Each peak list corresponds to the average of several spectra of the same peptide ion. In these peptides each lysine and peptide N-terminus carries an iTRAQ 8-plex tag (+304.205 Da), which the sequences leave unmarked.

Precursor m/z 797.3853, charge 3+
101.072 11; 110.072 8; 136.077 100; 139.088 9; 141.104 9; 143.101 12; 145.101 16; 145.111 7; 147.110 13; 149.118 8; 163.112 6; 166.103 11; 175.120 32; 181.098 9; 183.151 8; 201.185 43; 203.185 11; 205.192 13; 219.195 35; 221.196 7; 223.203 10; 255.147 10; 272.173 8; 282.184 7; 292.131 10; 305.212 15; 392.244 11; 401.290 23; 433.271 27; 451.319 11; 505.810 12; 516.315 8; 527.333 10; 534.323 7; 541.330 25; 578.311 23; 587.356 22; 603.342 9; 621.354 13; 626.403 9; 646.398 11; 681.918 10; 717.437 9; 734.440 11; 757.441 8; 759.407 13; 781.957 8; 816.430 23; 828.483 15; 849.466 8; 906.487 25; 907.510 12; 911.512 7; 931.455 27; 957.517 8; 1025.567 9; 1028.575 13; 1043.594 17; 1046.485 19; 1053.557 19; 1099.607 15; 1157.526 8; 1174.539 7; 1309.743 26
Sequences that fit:
- QTSLN[Deamidated]GFYQDN[Deamidated]GGDADLLR (near certain)
Modifications: deamidation on N5 and deamidation on N11
Molecular formula: C95[13C]7H156N27[15N]O38
Explained intensity: 46%
Cleavages seen: 16 of 18
Explained peaks: 101.07 = immonium Q, 136.08 = immonium Y, 175.12 = y1, 292.13 = int. YQ, 305.21 = tag ion, 401.29 = y3, 433.27 = b1, 516.32 = y4, 534.32 = b2, 587.36 = y5, 603.34 = b3-H2O, 621.35 = b3, 734.44 = b4, 759.41 = y7, 816.43 = y8, 849.47 = b5, 906.49 = b6, 931.46 = y9, 1025.57 = a7, 1046.49 = y10, 1053.56 = b7, 1157.53 = y11-NH3, 1174.54 = y11

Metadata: Sample organism: Escherichia coli. Frag. method: HCD.